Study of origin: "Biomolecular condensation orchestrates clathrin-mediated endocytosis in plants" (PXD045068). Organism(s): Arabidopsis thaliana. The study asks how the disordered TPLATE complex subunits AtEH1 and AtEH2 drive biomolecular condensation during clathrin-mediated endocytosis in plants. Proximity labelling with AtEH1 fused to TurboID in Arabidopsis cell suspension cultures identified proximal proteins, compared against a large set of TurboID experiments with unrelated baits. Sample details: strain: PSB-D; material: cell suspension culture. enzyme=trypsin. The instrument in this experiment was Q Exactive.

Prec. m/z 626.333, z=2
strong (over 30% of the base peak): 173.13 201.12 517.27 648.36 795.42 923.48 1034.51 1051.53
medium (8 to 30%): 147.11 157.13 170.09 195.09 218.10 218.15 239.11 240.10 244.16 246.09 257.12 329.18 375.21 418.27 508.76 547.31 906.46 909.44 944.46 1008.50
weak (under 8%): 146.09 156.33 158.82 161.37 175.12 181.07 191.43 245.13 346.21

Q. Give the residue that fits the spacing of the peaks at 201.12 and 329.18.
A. Spacing 128.06 -> glutamine (Q), residue mass 128.06.

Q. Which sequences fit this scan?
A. SLQQFTESLAK [secure, 99%]

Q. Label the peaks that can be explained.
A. y1 147.11, a2 173.13, b2 201.12, y2 218.15, internal QQ 257.12, b3 329.18, y4 418.27, y9-H2O²⁺ 517.27, y5 547.31, y6 648.36, y7 795.42, y8-NH3 906.46, y8 923.48, b9 1034.51, y9 1051.53

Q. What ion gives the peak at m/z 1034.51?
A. The peak at m/z 1034.51 comes from b9, that is, the first 9 residues (SLQQFTESL), charge 1+.

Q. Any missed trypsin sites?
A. Zero.